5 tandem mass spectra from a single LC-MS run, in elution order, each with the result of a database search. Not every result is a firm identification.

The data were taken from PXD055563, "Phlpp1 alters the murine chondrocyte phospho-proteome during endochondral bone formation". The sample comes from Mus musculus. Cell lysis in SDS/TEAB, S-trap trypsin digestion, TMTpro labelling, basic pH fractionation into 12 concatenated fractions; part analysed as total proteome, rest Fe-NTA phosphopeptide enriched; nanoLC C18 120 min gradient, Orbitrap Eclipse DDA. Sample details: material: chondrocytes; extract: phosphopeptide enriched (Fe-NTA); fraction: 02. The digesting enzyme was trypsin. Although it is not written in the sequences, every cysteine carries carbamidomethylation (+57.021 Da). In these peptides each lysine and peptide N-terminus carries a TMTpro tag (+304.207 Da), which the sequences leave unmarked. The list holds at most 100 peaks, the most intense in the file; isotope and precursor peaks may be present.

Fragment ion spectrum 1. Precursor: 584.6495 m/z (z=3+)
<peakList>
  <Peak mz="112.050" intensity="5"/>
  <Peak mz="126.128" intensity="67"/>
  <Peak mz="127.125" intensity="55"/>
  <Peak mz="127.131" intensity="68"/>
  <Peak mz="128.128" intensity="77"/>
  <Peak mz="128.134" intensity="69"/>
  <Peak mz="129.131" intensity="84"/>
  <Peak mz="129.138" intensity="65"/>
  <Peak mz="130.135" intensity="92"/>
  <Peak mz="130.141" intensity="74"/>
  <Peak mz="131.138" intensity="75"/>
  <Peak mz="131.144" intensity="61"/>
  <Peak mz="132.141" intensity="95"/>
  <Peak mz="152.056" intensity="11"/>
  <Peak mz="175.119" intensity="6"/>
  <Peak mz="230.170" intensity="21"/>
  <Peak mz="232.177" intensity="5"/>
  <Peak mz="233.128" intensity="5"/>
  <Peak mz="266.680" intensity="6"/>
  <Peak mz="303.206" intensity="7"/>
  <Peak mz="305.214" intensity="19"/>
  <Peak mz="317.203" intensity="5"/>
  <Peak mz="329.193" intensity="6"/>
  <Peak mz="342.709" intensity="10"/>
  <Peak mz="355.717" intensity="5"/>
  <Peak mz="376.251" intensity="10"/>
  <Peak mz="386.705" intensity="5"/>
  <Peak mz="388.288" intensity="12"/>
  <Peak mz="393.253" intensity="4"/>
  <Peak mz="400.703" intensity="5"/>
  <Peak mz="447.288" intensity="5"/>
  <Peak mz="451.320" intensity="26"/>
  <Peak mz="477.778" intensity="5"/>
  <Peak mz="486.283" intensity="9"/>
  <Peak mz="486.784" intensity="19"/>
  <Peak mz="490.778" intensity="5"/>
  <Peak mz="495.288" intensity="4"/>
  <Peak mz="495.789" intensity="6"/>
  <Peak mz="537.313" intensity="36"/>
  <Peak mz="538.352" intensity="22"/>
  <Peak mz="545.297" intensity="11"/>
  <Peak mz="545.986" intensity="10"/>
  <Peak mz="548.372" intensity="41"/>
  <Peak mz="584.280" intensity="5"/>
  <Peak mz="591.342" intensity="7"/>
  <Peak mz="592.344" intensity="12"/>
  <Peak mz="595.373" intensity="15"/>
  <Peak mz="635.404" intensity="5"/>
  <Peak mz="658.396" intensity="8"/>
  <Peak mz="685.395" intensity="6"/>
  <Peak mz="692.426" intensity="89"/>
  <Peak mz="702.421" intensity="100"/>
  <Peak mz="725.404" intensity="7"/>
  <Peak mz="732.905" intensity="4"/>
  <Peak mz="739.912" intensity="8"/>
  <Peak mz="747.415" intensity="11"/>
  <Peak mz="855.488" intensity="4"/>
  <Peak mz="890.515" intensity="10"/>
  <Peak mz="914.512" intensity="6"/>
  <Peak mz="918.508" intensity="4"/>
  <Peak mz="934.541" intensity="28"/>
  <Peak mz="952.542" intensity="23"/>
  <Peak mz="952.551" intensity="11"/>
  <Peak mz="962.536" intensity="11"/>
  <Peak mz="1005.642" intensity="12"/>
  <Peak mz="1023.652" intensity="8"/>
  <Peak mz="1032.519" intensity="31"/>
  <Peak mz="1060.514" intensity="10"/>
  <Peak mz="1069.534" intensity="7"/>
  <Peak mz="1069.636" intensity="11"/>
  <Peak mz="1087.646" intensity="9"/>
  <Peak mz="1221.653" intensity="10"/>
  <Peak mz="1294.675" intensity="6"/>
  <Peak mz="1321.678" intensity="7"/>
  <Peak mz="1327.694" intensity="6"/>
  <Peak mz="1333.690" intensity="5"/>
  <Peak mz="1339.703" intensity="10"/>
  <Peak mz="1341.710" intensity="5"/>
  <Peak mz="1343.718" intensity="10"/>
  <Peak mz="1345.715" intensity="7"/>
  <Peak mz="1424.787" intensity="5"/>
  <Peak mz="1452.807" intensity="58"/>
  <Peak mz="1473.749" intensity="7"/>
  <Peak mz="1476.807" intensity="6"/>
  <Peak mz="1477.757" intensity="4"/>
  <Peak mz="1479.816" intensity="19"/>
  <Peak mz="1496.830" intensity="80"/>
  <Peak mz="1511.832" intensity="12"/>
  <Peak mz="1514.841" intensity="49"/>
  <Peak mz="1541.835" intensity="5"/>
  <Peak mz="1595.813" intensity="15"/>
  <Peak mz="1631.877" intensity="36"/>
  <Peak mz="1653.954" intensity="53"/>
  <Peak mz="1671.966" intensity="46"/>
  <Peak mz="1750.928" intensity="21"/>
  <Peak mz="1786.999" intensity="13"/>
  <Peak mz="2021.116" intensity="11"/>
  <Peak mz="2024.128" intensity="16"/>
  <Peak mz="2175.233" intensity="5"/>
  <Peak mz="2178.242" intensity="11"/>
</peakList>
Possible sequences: {"ARTS[Phospho]PYPGSK": "98%"}
What each peak is: 126.128 (reporter ion), 127.125 (reporter ion), 127.131 (reporter ion), 128.128 (reporter ion), 128.134 (reporter ion), 129.131 (reporter ion), 129.138 (reporter ion), 130.135 (reporter ion), 130.141 (reporter ion), 131.138 (reporter ion), 131.144 (reporter ion), 132.141 (reporter ion), 266.680 (b2(2+)), 305.214 (intact tag), 317.203 (b3(2+)), 376.251 (b1), 400.703 (b4(2+)), 451.320 (y1), 538.352 (y2), 595.373 (y3), 692.426 (y4), 702.421 (b4-98), 855.488 (y5), 952.542 (y6), 962.536 (b6-98), 1032.519 (a6), 1060.514 (b6)

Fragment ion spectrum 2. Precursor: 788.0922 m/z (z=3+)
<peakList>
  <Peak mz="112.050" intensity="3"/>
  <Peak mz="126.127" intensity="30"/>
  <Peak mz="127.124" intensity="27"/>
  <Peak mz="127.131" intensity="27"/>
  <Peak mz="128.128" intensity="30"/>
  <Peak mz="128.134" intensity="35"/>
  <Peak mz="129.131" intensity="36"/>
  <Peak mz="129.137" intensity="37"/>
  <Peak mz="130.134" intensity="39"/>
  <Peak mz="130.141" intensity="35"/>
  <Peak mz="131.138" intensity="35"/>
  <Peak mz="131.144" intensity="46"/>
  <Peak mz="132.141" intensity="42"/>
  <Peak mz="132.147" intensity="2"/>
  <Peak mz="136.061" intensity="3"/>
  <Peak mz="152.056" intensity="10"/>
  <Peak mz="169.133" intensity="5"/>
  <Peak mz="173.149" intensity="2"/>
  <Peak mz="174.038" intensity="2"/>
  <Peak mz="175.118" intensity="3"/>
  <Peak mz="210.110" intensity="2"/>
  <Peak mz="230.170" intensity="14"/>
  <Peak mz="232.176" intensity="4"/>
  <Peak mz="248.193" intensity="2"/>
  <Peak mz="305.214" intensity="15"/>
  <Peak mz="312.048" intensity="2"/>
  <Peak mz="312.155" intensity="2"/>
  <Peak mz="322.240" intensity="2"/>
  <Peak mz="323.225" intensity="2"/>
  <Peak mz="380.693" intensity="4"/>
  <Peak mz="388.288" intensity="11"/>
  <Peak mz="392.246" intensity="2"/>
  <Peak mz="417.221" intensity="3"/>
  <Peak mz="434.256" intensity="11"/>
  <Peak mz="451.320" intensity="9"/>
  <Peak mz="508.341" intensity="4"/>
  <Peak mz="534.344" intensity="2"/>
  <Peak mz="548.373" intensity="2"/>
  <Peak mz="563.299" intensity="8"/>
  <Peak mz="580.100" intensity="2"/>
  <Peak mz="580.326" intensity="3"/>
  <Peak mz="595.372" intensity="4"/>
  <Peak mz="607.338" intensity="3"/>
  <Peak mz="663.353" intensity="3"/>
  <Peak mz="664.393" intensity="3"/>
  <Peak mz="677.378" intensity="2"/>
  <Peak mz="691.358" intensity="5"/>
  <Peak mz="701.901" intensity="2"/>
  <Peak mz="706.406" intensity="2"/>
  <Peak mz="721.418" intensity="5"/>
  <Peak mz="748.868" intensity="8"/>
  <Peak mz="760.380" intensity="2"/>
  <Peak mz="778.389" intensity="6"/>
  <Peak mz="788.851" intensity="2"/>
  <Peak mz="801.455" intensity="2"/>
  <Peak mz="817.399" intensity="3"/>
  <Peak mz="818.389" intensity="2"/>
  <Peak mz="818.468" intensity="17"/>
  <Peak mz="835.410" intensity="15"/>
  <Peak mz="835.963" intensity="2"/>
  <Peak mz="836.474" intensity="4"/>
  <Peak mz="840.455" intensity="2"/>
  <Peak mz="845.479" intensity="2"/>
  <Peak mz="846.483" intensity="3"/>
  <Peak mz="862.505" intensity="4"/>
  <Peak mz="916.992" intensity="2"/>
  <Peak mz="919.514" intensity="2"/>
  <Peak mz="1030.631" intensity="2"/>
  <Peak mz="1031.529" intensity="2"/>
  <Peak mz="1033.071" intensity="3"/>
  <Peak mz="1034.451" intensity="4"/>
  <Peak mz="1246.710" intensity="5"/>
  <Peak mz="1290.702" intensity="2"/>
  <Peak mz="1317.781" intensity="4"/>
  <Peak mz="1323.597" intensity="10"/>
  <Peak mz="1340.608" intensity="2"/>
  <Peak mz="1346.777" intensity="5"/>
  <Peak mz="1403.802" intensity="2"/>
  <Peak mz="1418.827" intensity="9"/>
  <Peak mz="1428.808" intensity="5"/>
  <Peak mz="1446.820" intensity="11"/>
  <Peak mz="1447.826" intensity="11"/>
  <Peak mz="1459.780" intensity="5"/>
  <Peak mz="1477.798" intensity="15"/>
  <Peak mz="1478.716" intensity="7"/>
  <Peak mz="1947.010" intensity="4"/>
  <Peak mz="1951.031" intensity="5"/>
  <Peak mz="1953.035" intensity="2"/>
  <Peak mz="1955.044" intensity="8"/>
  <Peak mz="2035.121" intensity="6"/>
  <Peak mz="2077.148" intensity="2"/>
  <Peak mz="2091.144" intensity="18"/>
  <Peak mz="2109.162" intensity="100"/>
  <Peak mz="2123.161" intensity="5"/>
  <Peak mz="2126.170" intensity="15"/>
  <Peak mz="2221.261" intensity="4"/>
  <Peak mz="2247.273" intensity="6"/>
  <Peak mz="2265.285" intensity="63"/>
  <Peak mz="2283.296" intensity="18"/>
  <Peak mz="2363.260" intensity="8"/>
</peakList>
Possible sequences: {"SSQVRPVSTVTPGS[Phospho]SGK": "80%"}
What each peak is: 126.127 (reporter ion), 127.124 (reporter ion), 127.131 (reporter ion), 128.128 (reporter ion), 128.134 (reporter ion), 129.131 (reporter ion), 129.137 (reporter ion), 130.134 (reporter ion), 130.141 (reporter ion), 131.138 (reporter ion), 131.144 (reporter ion), 132.141 (reporter ion), 132.147 (reporter ion), 305.214 (intact tag), 392.246 (b1), 451.320 (y1), 508.341 (y2), 595.372 (y3), 607.338 (b3), 664.393 (y4-98), 701.901 (y12-98(2+)), 706.406 (b4), 721.418 (y5-98), 818.468 (y6-98), 845.479 (b5-17), 862.505 (b5), 919.514 (y7-98), 1246.710 (b9), 1418.827 (a11), 1428.808 (b11-18), 1446.820 (b11), 1447.826 (b11 13C)

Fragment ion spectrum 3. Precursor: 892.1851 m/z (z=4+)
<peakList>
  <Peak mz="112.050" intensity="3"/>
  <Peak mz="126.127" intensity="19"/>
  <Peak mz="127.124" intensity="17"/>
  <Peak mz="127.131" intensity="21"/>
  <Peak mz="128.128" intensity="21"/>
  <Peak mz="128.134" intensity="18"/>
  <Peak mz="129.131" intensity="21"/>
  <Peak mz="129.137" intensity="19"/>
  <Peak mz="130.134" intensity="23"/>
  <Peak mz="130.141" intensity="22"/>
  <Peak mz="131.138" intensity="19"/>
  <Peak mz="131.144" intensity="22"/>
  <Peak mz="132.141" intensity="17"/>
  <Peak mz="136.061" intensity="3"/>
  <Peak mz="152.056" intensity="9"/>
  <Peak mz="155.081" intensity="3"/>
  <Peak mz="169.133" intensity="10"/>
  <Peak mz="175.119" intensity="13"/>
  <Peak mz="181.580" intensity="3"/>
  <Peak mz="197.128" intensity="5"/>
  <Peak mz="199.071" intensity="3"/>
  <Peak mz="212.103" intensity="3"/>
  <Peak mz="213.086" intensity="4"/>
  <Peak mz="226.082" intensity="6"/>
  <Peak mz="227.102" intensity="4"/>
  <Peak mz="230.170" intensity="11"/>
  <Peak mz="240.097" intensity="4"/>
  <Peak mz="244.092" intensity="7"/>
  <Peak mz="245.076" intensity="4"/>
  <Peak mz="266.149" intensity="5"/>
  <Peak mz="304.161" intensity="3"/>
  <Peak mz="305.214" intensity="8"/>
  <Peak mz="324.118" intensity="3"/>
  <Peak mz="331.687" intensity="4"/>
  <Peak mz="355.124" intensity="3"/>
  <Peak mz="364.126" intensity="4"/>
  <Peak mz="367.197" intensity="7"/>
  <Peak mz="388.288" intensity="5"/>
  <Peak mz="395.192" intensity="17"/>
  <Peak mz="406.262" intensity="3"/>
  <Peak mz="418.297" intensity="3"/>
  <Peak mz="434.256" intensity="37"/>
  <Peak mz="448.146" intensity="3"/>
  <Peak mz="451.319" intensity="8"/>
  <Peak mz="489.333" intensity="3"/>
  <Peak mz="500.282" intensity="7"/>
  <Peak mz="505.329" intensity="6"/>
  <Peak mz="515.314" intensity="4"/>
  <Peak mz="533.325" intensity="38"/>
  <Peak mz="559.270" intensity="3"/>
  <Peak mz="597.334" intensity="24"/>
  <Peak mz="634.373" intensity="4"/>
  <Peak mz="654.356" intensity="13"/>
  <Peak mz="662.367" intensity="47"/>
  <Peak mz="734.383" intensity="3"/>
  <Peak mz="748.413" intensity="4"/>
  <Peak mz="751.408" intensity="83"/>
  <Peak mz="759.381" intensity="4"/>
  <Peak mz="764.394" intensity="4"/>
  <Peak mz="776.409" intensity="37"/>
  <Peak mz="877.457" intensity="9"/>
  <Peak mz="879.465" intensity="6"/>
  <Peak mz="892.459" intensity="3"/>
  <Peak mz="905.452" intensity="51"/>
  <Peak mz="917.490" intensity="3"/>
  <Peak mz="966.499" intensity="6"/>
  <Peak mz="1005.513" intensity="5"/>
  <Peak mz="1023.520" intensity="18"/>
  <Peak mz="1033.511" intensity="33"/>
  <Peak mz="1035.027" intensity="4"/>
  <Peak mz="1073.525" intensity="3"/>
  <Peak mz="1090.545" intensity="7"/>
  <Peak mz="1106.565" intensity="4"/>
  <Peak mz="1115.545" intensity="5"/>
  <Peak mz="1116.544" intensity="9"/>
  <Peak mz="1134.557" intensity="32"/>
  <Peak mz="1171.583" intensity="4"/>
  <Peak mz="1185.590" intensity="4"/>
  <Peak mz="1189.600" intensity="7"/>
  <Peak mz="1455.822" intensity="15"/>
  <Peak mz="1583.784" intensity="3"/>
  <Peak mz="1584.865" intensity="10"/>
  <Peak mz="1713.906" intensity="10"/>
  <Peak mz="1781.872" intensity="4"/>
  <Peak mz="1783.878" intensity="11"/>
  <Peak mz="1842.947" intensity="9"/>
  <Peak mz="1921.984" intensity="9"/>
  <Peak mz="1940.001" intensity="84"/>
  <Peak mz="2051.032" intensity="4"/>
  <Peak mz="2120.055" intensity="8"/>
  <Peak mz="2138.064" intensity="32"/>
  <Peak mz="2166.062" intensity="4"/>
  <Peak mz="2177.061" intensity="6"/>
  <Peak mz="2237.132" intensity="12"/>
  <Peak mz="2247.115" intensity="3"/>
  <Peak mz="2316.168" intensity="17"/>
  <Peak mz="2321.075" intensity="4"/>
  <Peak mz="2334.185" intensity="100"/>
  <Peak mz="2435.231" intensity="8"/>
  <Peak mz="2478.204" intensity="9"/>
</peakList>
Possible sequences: {"EVENEQTPVS[Phospho]EPEEEKGSQPGPPVER": "99%"}
What each peak is: 126.127 (reporter ion), 127.124 (reporter ion), 127.131 (reporter ion), 128.128 (reporter ion), 128.134 (reporter ion), 129.131 (reporter ion), 129.137 (reporter ion), 130.134 (reporter ion), 130.141 (reporter ion), 131.138 (reporter ion), 131.144 (reporter ion), 132.141 (reporter ion), 155.081 (internal-PG), 169.133 (internal-PV-28), 175.119 (y1), 197.128 (internal-PV), 226.082 (internal-EN-18), 227.102 (internal-EP), 244.092 (internal-EN), 304.161 (y2), 305.214 (intact tag), 364.126 (internal-PVS[Phospho]), 406.262 (a1), 434.256 (b1), 500.282 (y4), 505.329 (a2), 515.314 (b2-18), 533.325 (b2), 597.334 (y5), 634.373 (a3), 654.356 (y6), 662.367 (b3), 734.383 (y7-17), 748.413 (a4), 751.408 (y7), 759.381 (b4-17), 776.409 (b4), 877.457 (a5), 879.465 (y8), 905.452 (b5), 917.490 (internal-PEEEK), 966.499 (y9), 1005.513 (y10-18), 1023.520 (y10), 1033.511 (b6), 1035.027 (y16(2+)), 1106.565 (a7), 1116.544 (b7-18), 1134.557 (b7), 1455.822 (y11), 1584.865 (y12), 1713.906 (y13), 1842.947 (y14), 1921.984 (y15-18), 1940.001 (y15), 2051.032 (y16-18), 2138.064 (y17-98), 2237.132 (y18-98), 2334.185 (y19-98), 2435.231 (y20-98)

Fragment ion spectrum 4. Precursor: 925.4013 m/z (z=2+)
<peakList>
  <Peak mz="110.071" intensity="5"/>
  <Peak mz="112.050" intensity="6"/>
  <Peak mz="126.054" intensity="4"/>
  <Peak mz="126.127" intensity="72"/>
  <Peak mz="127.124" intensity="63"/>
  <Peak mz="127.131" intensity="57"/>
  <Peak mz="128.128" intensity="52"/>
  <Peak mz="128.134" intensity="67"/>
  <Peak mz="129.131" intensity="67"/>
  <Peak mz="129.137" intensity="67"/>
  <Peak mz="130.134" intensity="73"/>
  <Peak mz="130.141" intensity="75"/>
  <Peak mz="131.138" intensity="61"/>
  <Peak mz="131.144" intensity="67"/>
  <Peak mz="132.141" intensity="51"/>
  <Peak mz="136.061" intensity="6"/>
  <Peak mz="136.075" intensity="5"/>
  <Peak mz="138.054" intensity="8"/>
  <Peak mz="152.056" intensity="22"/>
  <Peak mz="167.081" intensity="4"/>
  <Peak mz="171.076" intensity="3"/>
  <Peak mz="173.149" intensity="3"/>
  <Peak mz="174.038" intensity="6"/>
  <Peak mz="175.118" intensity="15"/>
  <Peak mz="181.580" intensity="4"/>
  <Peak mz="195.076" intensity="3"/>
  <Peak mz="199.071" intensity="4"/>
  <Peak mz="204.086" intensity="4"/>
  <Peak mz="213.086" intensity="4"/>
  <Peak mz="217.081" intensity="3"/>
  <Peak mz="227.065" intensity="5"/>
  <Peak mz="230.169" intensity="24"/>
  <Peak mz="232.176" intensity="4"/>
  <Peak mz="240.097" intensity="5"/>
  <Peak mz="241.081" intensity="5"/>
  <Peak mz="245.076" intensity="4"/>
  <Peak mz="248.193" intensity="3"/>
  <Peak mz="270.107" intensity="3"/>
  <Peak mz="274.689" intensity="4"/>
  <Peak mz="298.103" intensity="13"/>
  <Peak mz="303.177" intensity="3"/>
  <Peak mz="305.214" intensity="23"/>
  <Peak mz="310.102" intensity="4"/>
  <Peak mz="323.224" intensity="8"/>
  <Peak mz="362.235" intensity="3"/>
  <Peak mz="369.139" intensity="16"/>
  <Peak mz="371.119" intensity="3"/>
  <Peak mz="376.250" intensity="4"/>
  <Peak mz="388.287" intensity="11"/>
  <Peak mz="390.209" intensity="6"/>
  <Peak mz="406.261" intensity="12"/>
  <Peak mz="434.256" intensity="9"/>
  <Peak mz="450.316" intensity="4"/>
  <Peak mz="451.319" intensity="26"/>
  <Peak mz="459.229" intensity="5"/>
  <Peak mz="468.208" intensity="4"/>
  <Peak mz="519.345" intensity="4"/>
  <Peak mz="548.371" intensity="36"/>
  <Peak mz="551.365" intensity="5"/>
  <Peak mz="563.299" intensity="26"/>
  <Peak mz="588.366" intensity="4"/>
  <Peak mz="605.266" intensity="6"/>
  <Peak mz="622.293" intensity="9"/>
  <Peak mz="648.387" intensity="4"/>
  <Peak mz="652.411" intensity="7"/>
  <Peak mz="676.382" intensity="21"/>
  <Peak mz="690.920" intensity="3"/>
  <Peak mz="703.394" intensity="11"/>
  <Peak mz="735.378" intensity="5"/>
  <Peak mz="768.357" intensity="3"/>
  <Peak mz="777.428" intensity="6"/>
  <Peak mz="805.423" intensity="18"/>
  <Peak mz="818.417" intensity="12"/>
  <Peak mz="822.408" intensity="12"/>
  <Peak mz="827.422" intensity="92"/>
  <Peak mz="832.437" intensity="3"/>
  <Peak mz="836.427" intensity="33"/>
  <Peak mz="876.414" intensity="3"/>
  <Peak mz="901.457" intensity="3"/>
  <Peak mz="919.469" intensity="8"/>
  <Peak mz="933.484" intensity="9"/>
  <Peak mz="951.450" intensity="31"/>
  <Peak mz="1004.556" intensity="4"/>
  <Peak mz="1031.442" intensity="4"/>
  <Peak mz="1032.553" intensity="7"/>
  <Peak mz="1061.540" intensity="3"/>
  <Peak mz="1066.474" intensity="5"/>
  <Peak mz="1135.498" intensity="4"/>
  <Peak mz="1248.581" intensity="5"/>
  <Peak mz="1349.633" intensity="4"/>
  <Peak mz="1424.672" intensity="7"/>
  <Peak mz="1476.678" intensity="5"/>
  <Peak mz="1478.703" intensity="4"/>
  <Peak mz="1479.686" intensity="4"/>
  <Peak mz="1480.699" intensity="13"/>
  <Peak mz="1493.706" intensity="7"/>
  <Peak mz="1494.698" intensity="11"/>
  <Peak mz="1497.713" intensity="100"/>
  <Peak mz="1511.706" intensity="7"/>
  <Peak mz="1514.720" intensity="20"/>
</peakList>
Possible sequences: {"TLS[Phospho]DESIYS[Phospho]SQR": "95%"}
What each peak is: 126.127 (reporter ion), 127.124 (reporter ion), 127.131 (reporter ion), 128.128 (reporter ion), 128.134 (reporter ion), 129.131 (reporter ion), 129.137 (reporter ion), 130.134 (reporter ion), 130.141 (reporter ion), 131.138 (reporter ion), 131.144 (reporter ion), 132.141 (reporter ion), 136.075 (immonium Y), 175.118 (y1), 303.177 (y2), 305.214 (intact tag), 390.209 (y3), 406.261 (b1), 459.229 (y4-98), 519.345 (b2), 588.366 (b3-98), 622.293 (y5-98), 703.394 (b4-98), 735.378 (y6-98), 822.408 (y7-98), 832.437 (b5-98), 876.414 (prec-98(2+)), 919.469 (b6-98), 951.450 (y8-98), 1032.553 (b7-98), 1066.474 (y9-98)

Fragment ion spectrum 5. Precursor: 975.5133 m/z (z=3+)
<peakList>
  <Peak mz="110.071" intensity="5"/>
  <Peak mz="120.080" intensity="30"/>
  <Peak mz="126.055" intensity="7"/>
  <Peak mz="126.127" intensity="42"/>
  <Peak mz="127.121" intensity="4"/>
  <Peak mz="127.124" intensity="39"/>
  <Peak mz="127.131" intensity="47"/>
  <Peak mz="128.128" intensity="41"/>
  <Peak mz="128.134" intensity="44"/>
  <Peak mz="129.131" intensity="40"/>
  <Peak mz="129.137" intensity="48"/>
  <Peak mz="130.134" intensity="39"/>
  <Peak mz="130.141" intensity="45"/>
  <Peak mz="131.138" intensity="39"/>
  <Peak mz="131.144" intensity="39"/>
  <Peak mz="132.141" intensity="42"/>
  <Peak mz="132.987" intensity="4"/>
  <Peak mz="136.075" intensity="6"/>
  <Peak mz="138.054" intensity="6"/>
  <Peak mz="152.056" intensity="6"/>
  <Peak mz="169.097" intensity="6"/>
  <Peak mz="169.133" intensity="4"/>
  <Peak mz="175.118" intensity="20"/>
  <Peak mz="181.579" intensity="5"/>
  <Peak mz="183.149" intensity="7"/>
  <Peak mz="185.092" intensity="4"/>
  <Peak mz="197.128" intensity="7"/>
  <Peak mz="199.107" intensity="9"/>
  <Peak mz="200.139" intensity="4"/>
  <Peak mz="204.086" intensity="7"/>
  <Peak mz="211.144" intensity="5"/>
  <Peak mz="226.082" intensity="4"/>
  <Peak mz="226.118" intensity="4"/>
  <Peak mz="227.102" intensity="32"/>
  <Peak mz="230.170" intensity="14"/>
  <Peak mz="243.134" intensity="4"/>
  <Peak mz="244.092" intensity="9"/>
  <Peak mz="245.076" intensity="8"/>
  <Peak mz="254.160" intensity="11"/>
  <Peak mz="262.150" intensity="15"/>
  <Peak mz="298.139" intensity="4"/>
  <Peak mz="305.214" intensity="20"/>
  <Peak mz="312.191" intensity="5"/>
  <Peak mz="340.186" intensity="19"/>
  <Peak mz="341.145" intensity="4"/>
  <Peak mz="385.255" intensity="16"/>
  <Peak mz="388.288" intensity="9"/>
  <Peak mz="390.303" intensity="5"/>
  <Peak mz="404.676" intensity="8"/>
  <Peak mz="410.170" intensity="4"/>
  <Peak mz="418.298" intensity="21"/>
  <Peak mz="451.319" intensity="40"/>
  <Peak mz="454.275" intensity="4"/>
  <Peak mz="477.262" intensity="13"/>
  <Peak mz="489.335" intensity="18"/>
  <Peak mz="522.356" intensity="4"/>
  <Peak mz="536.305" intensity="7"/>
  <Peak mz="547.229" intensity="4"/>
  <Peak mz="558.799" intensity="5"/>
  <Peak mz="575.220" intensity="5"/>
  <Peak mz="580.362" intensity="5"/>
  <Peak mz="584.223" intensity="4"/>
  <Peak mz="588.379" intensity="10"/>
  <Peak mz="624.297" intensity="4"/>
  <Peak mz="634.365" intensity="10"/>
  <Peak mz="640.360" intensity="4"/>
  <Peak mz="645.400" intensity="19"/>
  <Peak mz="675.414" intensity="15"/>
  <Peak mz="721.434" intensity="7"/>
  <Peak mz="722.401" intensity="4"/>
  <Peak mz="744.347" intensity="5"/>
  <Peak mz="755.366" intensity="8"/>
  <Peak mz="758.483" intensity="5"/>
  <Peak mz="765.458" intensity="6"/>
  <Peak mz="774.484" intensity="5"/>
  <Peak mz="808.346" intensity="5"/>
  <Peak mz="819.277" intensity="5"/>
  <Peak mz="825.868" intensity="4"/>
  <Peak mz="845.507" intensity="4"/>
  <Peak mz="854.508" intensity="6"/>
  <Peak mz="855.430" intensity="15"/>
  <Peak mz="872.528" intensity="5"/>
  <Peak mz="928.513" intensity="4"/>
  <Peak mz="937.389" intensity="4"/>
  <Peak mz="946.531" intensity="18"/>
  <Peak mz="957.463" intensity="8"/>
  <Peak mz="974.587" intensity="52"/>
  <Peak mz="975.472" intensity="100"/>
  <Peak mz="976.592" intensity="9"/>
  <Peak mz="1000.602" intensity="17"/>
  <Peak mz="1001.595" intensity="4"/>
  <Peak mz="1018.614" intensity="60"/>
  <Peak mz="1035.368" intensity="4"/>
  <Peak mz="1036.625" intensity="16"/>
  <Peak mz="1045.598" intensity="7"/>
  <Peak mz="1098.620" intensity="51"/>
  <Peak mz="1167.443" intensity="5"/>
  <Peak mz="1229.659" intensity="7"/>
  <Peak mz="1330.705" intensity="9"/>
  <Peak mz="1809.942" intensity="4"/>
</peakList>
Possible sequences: {"LAWVGDVFTTTPTDPRPLTS[Phospho]PLR": "95%"}
What each peak is: 120.080 (immonium F), 126.127 (reporter ion), 127.121 (reporter ion), 127.124 (reporter ion), 127.131 (reporter ion), 128.128 (reporter ion), 128.134 (reporter ion), 129.131 (reporter ion), 129.137 (reporter ion), 130.134 (reporter ion), 130.141 (reporter ion), 131.138 (reporter ion), 131.144 (reporter ion), 132.141 (reporter ion), 175.118 (y1), 305.214 (intact tag), 312.191 (internal-PLT), 385.255 (y3), 390.303 (a1), 418.298 (b1), 454.275 (y4-98), 489.335 (b2), 558.799 (y9(2+)), 675.414 (b3), 765.458 (y7-98), 774.484 (b4), 928.513 (b6-18), 946.531 (b6), 1018.614 (y9-98), 1045.598 (b7)